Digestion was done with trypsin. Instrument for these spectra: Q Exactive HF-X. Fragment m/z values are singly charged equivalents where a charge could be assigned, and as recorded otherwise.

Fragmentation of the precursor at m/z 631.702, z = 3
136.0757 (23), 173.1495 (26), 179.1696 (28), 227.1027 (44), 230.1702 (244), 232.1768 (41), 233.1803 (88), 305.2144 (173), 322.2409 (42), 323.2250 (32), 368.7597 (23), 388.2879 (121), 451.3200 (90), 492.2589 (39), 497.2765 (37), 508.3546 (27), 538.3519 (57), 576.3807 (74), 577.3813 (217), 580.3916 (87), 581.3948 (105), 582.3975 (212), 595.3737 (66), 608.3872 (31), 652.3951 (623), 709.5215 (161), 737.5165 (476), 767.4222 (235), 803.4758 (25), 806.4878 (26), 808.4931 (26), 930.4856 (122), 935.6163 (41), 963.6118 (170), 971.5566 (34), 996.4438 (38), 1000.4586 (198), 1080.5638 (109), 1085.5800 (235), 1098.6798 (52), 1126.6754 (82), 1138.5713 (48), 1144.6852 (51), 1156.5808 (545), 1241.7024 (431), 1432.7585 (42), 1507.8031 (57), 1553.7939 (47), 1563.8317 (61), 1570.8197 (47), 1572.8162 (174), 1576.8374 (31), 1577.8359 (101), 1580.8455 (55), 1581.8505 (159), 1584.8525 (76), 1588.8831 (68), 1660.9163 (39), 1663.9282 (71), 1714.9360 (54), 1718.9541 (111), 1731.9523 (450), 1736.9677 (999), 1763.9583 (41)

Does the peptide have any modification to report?
Yes, a TMTpro tag on the N-terminus, a TMTpro tag on K1 and a TMTpro tag on K9.

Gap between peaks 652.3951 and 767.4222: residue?
The residue mass of aspartate (D) is 115.0269, which matches the gap of 115.0271.

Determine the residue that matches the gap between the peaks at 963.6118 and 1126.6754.
The gap comes to 163.0636. The residue that fits is tyrosine (Y), residue mass 163.0633.

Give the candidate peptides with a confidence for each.
(tmtpro)-K(tmtpro)PEYDGGSK(tmtpro) (99%)

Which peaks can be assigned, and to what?
652.3951 y4
1156.5808 y8
737.5165 b1
1241.7024 b5
767.4222 y5
305.2144 whole tag
963.6118 b3
709.5215 a1
930.4856 y6
451.3200 y1
1126.6754 b4
595.3737 y3
538.3519 y2
1098.6798 a4
1138.5713 y8-H2O
935.6163 a3
136.0757 Y immonium

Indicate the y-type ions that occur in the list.
y1, y2, y3, y4, y5, y6 and y8.